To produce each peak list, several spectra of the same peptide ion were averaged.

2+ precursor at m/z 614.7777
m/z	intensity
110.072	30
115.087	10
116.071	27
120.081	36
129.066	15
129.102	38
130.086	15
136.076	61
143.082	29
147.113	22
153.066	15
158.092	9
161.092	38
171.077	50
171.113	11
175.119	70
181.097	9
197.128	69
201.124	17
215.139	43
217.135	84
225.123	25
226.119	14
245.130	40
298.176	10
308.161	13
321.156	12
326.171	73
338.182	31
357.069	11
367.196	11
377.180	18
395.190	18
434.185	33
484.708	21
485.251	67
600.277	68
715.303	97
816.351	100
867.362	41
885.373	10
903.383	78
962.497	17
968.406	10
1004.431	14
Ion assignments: 175.119 is y1 +R | 338.182 is y2 +Y | 485.251 is y3 +F | 600.277 is y4 +D | 715.303 is y5 +D | 816.351 is y6 +T | 903.383 is y7 +S | 1004.431 is y8 +T | 225.123 is b2 +E(-18.01)I | 326.171 is b3 +T | 158.092 is y1-NH3 | 321.156 is y2-NH3 | 885.373 is y7-H2O | 308.161 is b3-H2O | 395.190 is b4-H2O | 197.128 is a2 | 298.176 is a3 | 215.139 is int. IT | 120.081 is imm(F) | 136.076 is imm(Y)
Match: E(-18.01)ITSTDDFYR (0.99)
Mods: cyclisation to pyroglutamate on E1; Elemental formula: C54H77N13O20; Calculated monoisotopic mass: 1227.5408 Da; Matched intensity: 59%; Residues whose order the peaks leave open: E1-I2

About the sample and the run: The sample under study is from Escherichia coli. Note that fragmentation was by HCD.